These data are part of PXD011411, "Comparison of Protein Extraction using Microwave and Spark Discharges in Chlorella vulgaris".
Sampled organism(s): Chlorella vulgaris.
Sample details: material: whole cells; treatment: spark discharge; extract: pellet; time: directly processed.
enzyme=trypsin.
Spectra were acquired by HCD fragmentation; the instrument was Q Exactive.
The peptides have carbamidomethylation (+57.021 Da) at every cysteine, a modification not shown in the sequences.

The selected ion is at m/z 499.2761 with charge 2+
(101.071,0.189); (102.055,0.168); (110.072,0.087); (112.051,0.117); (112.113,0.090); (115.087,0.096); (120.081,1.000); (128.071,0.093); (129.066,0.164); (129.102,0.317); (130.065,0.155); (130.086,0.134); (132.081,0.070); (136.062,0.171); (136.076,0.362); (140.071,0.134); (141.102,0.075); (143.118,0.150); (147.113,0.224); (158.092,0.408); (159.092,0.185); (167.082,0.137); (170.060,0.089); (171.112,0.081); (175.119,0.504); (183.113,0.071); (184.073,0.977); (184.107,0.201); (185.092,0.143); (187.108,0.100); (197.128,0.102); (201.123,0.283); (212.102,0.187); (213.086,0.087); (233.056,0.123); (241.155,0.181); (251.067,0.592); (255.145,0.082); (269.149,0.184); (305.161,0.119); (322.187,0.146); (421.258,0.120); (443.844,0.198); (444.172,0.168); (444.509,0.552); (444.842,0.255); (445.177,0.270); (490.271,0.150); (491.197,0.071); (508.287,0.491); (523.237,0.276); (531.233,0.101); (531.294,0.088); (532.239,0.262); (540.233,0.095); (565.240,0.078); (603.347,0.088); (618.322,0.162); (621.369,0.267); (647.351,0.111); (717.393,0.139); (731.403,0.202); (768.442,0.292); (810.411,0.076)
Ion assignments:
y1 175.119
y2 322.187
y3 421.258
y4 508.287
y5 621.369
y6 768.442
b4 490.271
y1-NH3 158.092
y2-NH3 305.161
b2-H2O 212.102
b2-NH3 213.086
a1 101.071
immonium F 120.081
Peptide call: QTFLSVFR, firm
Modifications: none
Chemical formula: C47H72N12O12
Precursor mass error: -1.6 ppm
Matched intensity: 30%
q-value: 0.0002
From protein: phosphoenolpyruvate carboxylase (D9Q98_003928, A0A9D4YY26)
Measured neutral mass: 996.538 Da
Order taken from the database: Q1-T2